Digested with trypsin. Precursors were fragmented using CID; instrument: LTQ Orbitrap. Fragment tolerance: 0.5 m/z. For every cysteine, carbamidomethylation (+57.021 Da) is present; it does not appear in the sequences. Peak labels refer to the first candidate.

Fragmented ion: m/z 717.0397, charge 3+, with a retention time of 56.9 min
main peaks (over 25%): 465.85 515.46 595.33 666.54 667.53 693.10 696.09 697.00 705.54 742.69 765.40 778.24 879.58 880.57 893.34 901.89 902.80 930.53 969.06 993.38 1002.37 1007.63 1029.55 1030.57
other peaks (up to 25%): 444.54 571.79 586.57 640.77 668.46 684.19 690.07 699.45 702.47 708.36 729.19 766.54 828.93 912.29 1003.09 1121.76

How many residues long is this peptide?
Residues: 19.

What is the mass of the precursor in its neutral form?
It comes to 2148.097 Da, via (m/z − 1.00728) × 3.

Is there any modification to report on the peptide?
Yes, it has oxidation on M16.

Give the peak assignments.
mz,ion
742.69,b13++
666.54,y6
693.10,b12++
879.58,y8
515.46,b9++
595.33,y5
930.53,b8
667.53,y6 iso1
765.40,y7
778.24,b14++
465.85,b8++
880.57,y8 iso1
1002.37,b18++
1029.55,b9
1007.63,y9
901.89,b16++
571.79,b10++
766.54,y7 iso1

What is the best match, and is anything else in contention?
- SHSEVQYVVLQNVATM[Oxidation]SIK 99%